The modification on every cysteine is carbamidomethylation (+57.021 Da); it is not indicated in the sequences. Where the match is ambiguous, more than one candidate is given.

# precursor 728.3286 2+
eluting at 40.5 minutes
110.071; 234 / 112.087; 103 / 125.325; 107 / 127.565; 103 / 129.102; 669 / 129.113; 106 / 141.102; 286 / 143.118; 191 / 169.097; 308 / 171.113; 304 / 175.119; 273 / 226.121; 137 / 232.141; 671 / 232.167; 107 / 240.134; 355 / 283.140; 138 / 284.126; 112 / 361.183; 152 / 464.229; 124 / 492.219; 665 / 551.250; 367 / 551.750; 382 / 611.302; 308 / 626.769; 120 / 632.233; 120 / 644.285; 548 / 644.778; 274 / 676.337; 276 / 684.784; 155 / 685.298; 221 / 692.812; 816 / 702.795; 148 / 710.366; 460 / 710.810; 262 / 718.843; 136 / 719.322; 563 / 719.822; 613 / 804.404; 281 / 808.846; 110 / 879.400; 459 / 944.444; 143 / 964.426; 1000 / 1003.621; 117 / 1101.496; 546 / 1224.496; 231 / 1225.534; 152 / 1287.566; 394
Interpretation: APGEHCQAIMEGR
Probability correct: 99%
Chemical formula: C58H94N20O20S2 | Error: +2.2 ppm | Bond coverage: 11 of 12 | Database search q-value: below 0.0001 | Source protein: DNA polymerase III subunit gamma/tau (dnaX, Q1MN29) | Location: 94-106 | Organism: Rhizobium johnstonii | Neutral mass: 1454.643 Da | Residues whose order the peaks leave open: A8-I9
What each peak is: 175.119 is y(1); 232.141 is y(2); 361.183 is y(3); 676.337 is y(6); 804.404 is y(7); 1101.496 is y(9); 551.250 is y(9) 2+; 1287.566 is y(11); 644.285 is y(11) 2+; 692.812 is y(12) 2+; 169.097 is b(2); 226.121 is b(3); 492.219 is b(5); 964.426 is b(9); 1224.496 is b(11); 141.102 is a(2); 464.229 is a(5); 719.322 is precursor-H2O 2+; 719.822 is precursor-NH3 2+; 284.126 is internal PGE; 110.071 is imm. H; 112.087 is imm. R-NH3; 129.113 is imm. R; 551.750 is y(9) 2+ M+1

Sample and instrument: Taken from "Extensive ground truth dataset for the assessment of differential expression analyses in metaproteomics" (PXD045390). The protein sample was treated with trypsin for digestion. Spectra from Orbitrap Exploris 480, fragmentation method HCD.